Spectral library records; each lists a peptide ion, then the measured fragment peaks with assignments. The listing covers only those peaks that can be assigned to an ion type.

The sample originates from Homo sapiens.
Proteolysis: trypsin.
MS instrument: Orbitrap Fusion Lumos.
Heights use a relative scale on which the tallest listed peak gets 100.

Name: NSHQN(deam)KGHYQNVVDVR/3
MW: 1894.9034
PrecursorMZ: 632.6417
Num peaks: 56
110.07 16 imm. H
136.08 5 imm. Y
167.09 6 internal-GH-CO
174.09 3 a2
175.12 9 y1
195.09 21 internal-GH
202.08 2 b2
225.10 4 b4-H2O^2
257.16 3 y2-NH3
266.12 4 internal-HQ
274.19 100 y2
292.13 2 internal-YQ
321.13 5 b3-H2O
322.11 3 b3-NH3
339.14 7 b3
358.15 5 internal-GHY
381.15 2 internal-HQN(deam)
389.21 2 y3
452.71 3 b8^2
467.20 5 b4
488.28 5 y4
534.24 3 b9^2
565.29 4 y9^2
565.62 10 y14^3
582.22 3 b5
587.36 4 y5
589.75 2 b10-NH3^2
593.80 2 y10^2
594.30 3 y10^2 iso1
594.63 4 y15^3
598.27 4 b10^2
626.97 8 prec-NH3^3
646.77 2 b11-NH3^2
655.29 3 b11^2
655.79 4 b11^2 iso1
657.85 6 y11^2
696.31 3 b12-NH3^2
701.40 12 y6
704.82 4 b12^2
706.86 6 y12-NH3^2
715.36 9 y12^2
754.35 2 b13^2
754.85 3 b13^2 iso1
770.39 6 y13-H2O^2
770.88 12 y13-NH3^2
771.38 16 y13-NH3^2 iso1
779.39 3 y13^2
802.86 2 b14-H2O^2
803.36 7 b14-NH3^2
811.87 12 b14^2
829.45 10 y7
847.92 2 y14^2
848.43 3 y14^2 iso1
904.41 2 b8
992.52 10 y8
1186.61 2 y10
Est. probability: 95%

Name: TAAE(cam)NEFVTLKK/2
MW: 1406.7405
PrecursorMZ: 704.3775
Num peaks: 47
102.06 6 imm. E
120.08 5 imm. F
129.10 55 y1-H2O
130.09 12 y1-NH3
145.10 90 a2
147.11 20 y1
155.08 9 b2-H2O
173.09 100 b2
183.11 14 internal-VT-H2O
201.12 52 internal-VT
215.14 4 internal-TL
216.10 5 internal-NE-CO
226.08 4 internal-NE-H2O
226.12 6 b3-H2O
230.11 29 internal-AE(cam)-CO
242.19 9 internal-LK
244.09 6 internal-NE
244.13 22 b3
257.20 5 y2-H2O
258.11 31 internal-AE(cam)
275.21 33 y2
329.15 5 internal-AAE(cam)
348.19 4 internal-FVT
372.15 7 internal-AE(cam)N
388.29 14 y3
391.16 12 internal-NEF
489.34 47 y4
490.23 4 internal-NEFV
573.81 4 y9-H2O^2
582.82 5 y9^2
583.32 6 y9^2 iso1
588.41 18 y5
618.34 31 y10^2
653.85 8 y11^2
655.27 4 b6-H2O
656.26 7 b6-NH3
673.28 5 b6
695.87 6 prec-NH3^2
735.47 29 y6
864.52 21 y7
960.55 4 y8-H2O
961.54 12 y8-NH3
978.56 83 y8
1164.63 28 y9
1218.65 6 y10-NH3
1235.67 46 y10
1306.69 4 y11
Est. probability: 90%

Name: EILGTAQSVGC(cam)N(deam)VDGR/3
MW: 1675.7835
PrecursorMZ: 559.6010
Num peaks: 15
101.07 19 imm. Q
102.06 24 a1
175.12 33 y1
215.14 52 a2
232.14 35 y2
243.13 20 b2
338.21 11 b3-H2O
347.17 21 y3
441.20 9 y13^3
446.24 10 y4
496.28 8 b5-H2O
721.29 20 y6
778.31 100 y7
782.40 13 b8-H2O
964.42 23 y9
Est. probability: 99%